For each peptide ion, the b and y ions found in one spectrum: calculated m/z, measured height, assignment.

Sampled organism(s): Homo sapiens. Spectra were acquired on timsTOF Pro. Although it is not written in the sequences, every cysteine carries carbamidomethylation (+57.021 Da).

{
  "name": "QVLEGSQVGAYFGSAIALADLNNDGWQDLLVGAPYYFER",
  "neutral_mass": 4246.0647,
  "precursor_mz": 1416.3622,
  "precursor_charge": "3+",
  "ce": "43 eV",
  "peak_list": [[614.314, 479, "b6"], [841.441, 635, "b8"], [874.409, 416, "y6"], [1002.468, 989, "y8"], [1101.536, 104, "y9"], [1193.061, 999, "y20(2+)"], [1336.653, 978, "b13"]]
}

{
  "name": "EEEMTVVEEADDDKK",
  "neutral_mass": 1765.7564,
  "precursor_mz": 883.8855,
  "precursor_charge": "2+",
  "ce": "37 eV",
  "peak_list": [[259.092, 689, "b2"], [691.326, 758, "y6"], [820.368, 999, "y7"], [947.403, 612, "b8"], [949.411, 680, "y8"]]
}

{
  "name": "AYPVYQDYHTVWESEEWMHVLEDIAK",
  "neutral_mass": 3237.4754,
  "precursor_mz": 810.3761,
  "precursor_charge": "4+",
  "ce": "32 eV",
  "peak_list": [[235.108, 487, "b2"], [331.234, 420, "y3"], [431.229, 764, "b4"], [462.761, 999, "y8(2+)"], [621.321, 588, "y10(2+)"], [688.388, 504, "y6"], [787.456, 604, "y7"], [924.515, 160, "y8"], [1051.499, 907, "y17(2+)"]]
}

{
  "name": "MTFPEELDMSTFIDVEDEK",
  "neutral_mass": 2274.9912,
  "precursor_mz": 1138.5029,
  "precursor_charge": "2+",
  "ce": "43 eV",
  "peak_list": [[391.182, 604, "y3"], [520.225, 269, "y4"], [606.259, 631, "b5"], [619.293, 346, "y5"], [735.302, 285, "b6"], [848.386, 999, "b7"]]
}

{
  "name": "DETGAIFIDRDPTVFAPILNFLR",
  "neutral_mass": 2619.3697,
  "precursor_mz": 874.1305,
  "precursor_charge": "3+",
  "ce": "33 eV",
  "peak_list": [[587.267, 500, "b6"], [662.398, 186, "y5"], [829.972, 453, "y14(2+)"], [872.535, 480, "y7"], [874.928, 899, "b16(2+)"], [887.486, 60, "y15(2+)"], [1017.562, 400, "y17(2+)"], [1074.104, 999, "y18(2+)"], [1090.641, 226, "y9"], [1189.709, 240, "y10"]]
}

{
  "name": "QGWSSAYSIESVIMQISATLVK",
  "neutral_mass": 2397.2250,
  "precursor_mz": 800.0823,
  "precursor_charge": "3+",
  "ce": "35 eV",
  "peak_list": [[459.199, 388, "b4"], [460.313, 559, "y4"], [495.786, 999, "y9(2+)"], [531.350, 500, "y5"], [617.268, 298, "b6"], [618.382, 731, "y6"], [731.466, 537, "y7"], [780.331, 708, "b7"], [859.525, 380, "y8"], [867.363, 544, "b8"], [990.565, 671, "y9"], [1103.649, 343, "y10"], [1408.674, 589, "b13"]]
}

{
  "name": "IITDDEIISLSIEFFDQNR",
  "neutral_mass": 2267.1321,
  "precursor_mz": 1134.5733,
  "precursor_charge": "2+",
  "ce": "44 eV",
  "peak_list": [[532.247, 820, "y4"], [679.316, 471, "y5"], [800.404, 415, "b7"], [826.384, 537, "y6"], [913.488, 999, "b8"], [1268.627, 471, "y10"]]
}

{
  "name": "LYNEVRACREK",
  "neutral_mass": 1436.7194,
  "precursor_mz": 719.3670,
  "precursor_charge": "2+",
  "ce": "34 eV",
  "peak_list": [[277.155, 539, "b2"], [520.240, 999, "b4"], [918.494, 161, "y7"], [1047.536, 339, "y8"], [1161.579, 144, "y9"], [1162.579, 272, "b9"]]
}